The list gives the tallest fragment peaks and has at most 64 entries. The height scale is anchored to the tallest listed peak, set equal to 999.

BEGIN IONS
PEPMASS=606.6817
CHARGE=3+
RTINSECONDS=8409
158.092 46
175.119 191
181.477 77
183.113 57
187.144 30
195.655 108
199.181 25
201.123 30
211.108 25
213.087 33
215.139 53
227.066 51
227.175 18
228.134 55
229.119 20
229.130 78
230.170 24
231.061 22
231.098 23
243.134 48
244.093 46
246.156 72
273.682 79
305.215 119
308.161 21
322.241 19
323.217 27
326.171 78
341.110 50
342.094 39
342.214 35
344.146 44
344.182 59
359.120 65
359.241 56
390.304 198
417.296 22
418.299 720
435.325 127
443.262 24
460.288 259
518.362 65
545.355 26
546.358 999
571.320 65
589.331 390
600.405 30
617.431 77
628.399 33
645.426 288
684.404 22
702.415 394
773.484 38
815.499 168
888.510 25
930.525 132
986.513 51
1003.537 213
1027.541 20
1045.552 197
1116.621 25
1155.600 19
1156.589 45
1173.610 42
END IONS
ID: [+304.2071]-IQVQDDLLETLAR, probability 99%
Explained intensity: 88%
Cleavages seen: 12 of 12
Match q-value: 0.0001
Observed mass: 1817.023 Da
Peaks accounted for: y1-NH3+ 158.092 | y1+ 175.119 | internal TL-CO 187.144 | internal LL-CO 199.181 | internal DL-CO 201.123 | internal ET-H2O 213.087 | internal TL 215.139 | internal LL 227.175 | internal QV 228.134 | internal DL 229.119 | y2-NH3+ 229.130 | internal DD 231.061 | internal ET 231.098 | internal LE 243.134 | internal QD 244.093 | y2+ 246.156 | intact tag 305.215 | internal LET-H2O 326.171 | y3-NH3+ 342.214 | internal DDL 344.146 | internal LET 344.182 | internal QDD 359.120 | y3+ 359.241 | a1+ 390.304 | b1+ 418.299 | y4-NH3+ 443.262 | y4+ 460.288 | a2+ 518.362 | b2+ 546.358 | y5-H2O+ 571.320 | y5+ 589.331 | a3+ 617.431 | b3-NH3+ 628.399 | b3+ 645.426 | y6-H2O+ 684.404 | y6+ 702.415 | b4+ 773.484 | y7+ 815.499 | b5+ 888.510 | y8+ 930.525 | b6-NH3+ 986.513 | b6+ 1003.537 | y9-H2O+ 1027.541 | y9+ 1045.552 | b7+ 1116.621 | y10-H2O+ 1155.600 | y10-NH3+ 1156.589 | y10+ 1173.610

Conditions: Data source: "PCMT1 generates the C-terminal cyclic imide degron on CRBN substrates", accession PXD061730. Species listed for the study: Homo sapiens and Mus musculus. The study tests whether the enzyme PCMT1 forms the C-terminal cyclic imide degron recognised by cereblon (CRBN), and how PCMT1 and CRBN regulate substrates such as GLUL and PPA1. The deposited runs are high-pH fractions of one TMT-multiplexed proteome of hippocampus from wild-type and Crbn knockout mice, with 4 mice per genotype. Recorded for this sample: run type: fraction series; material: hippocampus; tmt channels: wild type and Crbn knockout mice (4 each); fraction: 7. Proteins were cut into peptides with trypsin. The peptide ions were fragmented by HCD; the mass spectrometer was Orbitrap Eclipse.